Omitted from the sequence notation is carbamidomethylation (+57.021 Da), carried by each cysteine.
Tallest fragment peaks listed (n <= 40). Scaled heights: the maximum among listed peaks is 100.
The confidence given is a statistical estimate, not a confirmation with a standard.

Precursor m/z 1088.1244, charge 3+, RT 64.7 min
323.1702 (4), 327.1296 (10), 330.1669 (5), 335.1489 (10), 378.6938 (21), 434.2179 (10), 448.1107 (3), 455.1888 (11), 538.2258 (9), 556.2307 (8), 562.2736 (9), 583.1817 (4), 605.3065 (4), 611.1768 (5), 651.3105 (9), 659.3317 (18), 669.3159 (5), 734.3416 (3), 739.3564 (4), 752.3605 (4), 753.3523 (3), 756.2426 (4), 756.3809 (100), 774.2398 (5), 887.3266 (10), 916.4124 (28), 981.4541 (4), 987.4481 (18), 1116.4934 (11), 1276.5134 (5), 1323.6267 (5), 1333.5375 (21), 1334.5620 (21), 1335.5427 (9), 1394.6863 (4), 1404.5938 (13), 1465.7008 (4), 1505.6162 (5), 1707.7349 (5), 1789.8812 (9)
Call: CDDGYYLPNDQTITTTAGCEACPPGAVCR (very strong, 99%)
Modified residues: only the fixed ones; Error: +1.3 ppm; Cleavages seen: 17 of 28; Protein's organism: Phaeocystis antarctica; Precursor neutral mass: 3261.351 Da; Order not fixed by the main ion series: C1-G4, P8-I13, G25-A26, C28-R29
Matched peaks: y7 = 756.3809, y8 = 916.4124, y12 = 1333.5375, y7(2+) = 378.6938, y6 = 659.3317, y9 = 987.4481, y13 = 1404.5938, internal PNDQ = 455.1888, y10 = 1116.4934, b7 = 887.3266, y3 = 434.2179, internal PND = 327.1296, y2 = 335.1489, y5 = 562.2736, b6 = 774.2398, y14 = 1505.6162, internal PNDQTI = 669.3159, y16 = 1707.7349, b5 = 611.1768, y6(2+) = 330.1669, y11 = 1276.5134, y7-17 = 739.3564, a5 = 583.1817, internal PPGA = 323.1702, b4 = 448.1107

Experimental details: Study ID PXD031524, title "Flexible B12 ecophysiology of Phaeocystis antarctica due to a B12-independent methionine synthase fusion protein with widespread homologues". The sample was obtained from Phaeocystis antarctica. Proteolytic enzyme: trypsin. Mass spectrometer: Q Exactive.